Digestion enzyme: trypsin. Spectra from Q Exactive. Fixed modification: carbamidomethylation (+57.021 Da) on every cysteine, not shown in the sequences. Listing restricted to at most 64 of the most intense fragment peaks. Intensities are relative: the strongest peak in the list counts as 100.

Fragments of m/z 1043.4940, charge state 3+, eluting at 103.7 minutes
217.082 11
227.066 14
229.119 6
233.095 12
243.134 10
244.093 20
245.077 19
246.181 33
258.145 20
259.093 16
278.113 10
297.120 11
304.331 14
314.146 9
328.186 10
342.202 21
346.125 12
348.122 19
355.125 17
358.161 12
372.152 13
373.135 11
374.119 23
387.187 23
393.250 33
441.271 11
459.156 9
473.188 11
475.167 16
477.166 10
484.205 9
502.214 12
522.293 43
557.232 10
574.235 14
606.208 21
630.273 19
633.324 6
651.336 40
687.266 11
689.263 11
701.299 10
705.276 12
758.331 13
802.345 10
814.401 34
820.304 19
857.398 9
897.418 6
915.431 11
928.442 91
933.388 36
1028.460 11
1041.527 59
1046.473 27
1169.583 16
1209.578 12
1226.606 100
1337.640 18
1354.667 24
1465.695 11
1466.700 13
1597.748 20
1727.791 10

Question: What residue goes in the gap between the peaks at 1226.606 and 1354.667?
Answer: The two peaks differ by 128.061; this matches glutamine (Q), residue mass 128.059.

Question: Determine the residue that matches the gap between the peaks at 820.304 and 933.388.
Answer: Difference 113.084, in line with leucine or isoleucine (L/I) (residue mass 113.084).

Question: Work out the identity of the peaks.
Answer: 246.181: y2; 393.250: y3; 522.293: y4; 651.336: y5; 814.401: y6; 928.442: y7; 1041.527: y8; 1169.583: y9; 1226.606: y10; 1354.667: y11; 1597.748: y13; 233.095: b2; 348.122: b3; 477.166: b4; 606.208: b5; 705.276: b6; 820.304: b7; 933.388: b8; 1046.473: b9; 633.324: y5-18; 1209.578: y10-17; 1337.640: y11-17; 1465.695: y12-17; 459.156: b4-18; 687.266: b6-18; 1028.460: b9-18; 217.082: TD internal; 227.066: DE-18 internal; 229.119: EV internal; 243.134: LE internal; 244.093: DQ internal; 245.077: DE internal; 258.145: SGL internal; 259.093: EE internal; 278.113: NY internal; 314.146: QQG internal; 328.186: VDL internal; 342.202: DLL internal; 346.125: TDE internal; 355.125: EDQ-18 internal; 358.161: EEV internal; 372.152: DQQ internal; 373.135: EDQ internal; 374.119: DEE internal; 387.187: SGLE internal; 441.271: VDLL internal; 473.188: DEEV internal; 475.167: TDEE internal; 1466.700: y12-17 isotope

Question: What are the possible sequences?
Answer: {"MTDEEVDLLVSGLEDQQGQINYEEFVK": "99%"}

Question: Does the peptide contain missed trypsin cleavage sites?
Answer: Missed cleavages: none.

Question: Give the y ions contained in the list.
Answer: y2, y3, y4, y5, y6, y7, y8, y9, y10, y11 and y13.

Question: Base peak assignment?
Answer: m/z 1226.606 is y10: the last 10 residues (GQINYEEFVK), charge 1+.

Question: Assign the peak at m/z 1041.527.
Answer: m/z 1041.527 is assigned as y8, that is, the last 8 residues (INYEEFVK), charge 1+.